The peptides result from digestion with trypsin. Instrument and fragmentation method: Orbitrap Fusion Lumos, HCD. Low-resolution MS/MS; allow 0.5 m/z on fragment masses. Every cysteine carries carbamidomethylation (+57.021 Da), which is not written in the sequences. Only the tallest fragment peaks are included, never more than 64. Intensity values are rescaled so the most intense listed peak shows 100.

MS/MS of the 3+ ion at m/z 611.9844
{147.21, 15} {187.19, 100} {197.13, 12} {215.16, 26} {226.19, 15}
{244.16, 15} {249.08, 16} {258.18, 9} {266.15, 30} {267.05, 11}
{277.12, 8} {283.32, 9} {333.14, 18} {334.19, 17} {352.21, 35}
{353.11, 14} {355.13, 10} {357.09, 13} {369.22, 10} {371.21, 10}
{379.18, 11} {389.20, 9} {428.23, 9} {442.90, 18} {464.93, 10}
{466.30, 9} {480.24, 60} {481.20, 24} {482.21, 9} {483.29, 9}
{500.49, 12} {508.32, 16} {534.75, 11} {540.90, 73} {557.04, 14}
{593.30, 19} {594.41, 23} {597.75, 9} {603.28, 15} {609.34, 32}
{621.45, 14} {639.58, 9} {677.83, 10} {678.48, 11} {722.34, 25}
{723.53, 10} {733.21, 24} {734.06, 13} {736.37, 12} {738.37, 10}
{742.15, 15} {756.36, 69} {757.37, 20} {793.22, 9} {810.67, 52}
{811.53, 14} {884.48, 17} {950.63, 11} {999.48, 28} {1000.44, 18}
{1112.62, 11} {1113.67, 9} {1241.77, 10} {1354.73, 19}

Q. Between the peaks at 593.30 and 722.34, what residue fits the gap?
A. The interval measures 129.04 and matches glutamate (E), residue mass 129.04.

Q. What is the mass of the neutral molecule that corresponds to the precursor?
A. 1832.931 Da, where the mass equals 3 times (m/z − 1.00728).

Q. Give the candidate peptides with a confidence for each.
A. {"TLHQLEIDKFEFGEK": "high, 99%"}

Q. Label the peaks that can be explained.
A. 147.21 y1, 187.19 a2, 197.13 b2-H2O, 215.16 b2, 258.18 y2-H2O, 333.14 y3, 352.21 b3, 442.90 y7++, 480.24 y4 or b4, 500.49 y8++, 540.90 y13+++, 557.04 y9++, 593.30 b5, 609.34 y5, 621.45 y10++, 677.83 y11++ or b11++, 722.34 b6, 723.53 b6 13C, 738.37 y6-H2O, 742.15 y12++, 756.36 y6, 757.37 y6 13C, 810.67 y13++, 884.48 y7, 950.63 b8, 999.48 y8, 1000.44 y8 13C, 1112.62 y9, 1113.67 y9 13C, 1354.73 y11 or b11

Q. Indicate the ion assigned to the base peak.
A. The m/z 187.19 peak is a2, meaning the first 2 residues (TL), charge 1+, minus CO.

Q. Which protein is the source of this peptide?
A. Troponin T, fast skeletal muscle (TNNT3, P45378), residues 217 to 231.